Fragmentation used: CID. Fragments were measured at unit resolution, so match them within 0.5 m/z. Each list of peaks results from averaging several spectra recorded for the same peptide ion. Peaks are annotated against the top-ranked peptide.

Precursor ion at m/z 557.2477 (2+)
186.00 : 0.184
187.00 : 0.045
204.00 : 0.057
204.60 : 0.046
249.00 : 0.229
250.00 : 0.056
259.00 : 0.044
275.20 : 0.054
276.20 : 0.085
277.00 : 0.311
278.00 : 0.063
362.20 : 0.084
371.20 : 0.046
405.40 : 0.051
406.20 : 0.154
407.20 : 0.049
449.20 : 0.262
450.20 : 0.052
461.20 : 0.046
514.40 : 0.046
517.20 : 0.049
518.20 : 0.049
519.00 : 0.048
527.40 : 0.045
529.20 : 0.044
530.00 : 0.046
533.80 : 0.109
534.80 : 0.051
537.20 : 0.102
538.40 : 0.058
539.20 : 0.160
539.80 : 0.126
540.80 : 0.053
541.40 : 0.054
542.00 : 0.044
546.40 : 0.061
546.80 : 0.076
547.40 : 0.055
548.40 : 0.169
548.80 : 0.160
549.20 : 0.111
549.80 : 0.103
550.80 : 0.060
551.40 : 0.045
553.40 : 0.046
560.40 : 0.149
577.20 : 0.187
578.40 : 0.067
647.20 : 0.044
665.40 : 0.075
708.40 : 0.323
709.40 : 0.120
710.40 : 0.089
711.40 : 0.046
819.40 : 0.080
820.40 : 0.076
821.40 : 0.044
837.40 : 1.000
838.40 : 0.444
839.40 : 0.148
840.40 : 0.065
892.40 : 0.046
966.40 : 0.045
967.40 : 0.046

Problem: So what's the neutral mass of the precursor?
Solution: Applying (m/z − 1.00728) × 2 yields 1112.481 Da.

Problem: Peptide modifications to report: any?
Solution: No, nothing to report.

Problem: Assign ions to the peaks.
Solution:
204.00  y2
275.20  y3
362.20  y4
449.20  y5
577.20  y6
708.40  y7
837.40  y8
966.40  y9
277.00  b2
406.20  b3
537.20  b4
665.40  b5
967.40  b9
819.40  y8-H2O
647.20  b5-H2O
892.40  b8-H2O
249.00  a2
548.40  prec-H2O(2+)
407.20  b3 iso1
450.20  y5 iso1
709.40  y7 iso1
838.40  y8 iso1

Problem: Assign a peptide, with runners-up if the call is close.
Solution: FEEMQSSAGK (near certain, 99%)

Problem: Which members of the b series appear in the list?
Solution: b2, b3, b4, b5 and b9.